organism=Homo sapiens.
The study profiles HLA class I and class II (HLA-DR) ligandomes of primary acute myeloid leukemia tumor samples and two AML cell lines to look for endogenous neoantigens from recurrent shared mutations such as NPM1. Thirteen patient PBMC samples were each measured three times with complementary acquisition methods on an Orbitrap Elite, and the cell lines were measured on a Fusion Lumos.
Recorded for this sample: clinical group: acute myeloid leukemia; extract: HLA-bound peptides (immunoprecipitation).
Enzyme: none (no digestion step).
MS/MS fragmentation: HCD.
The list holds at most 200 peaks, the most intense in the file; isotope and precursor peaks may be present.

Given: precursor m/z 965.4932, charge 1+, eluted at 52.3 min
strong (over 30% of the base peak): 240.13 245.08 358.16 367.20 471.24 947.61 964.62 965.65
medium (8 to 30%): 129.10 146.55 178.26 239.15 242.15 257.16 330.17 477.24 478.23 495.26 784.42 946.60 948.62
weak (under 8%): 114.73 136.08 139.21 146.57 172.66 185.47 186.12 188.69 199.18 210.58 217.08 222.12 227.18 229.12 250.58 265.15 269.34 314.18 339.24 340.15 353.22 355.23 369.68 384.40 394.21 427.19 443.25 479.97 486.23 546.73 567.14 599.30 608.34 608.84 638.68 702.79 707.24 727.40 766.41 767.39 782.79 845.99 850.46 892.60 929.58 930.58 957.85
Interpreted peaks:
mz,ion
367.20,y(3) +KGY
495.26,y(4) +Q
608.34,y(5) +L
850.46,y(7) +EL
245.08,b(2) +DE
358.16,b(3) +L
471.24,b(4) +L
599.30,b(5) +Q
727.40,b(6) +K
784.42,b(7) +G
477.24,y(4)-H2O
478.23,y(4)-NH3
766.41,b(7)-H2O
767.39,b(7)-NH3
217.08,a(2)
330.17,a(3)
443.25,a(4)
186.12,KG internal
199.18,LL-CO internal
227.18,LL internal
242.15,LQ internal
257.16,QK internal
314.18,QKG internal
355.23,LLQ internal
136.08,Imm-Y
Top hit: DELLQKGY
Estimated confidence: very high
Close rivals: n/a
Theoretical neutral mass: 964.4866 Da
Error: -0.7 ppm
Share of listed intensity explained: 46%
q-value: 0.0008
Measured neutral mass: 964.486 Da
Residues whose order the peaks leave open: none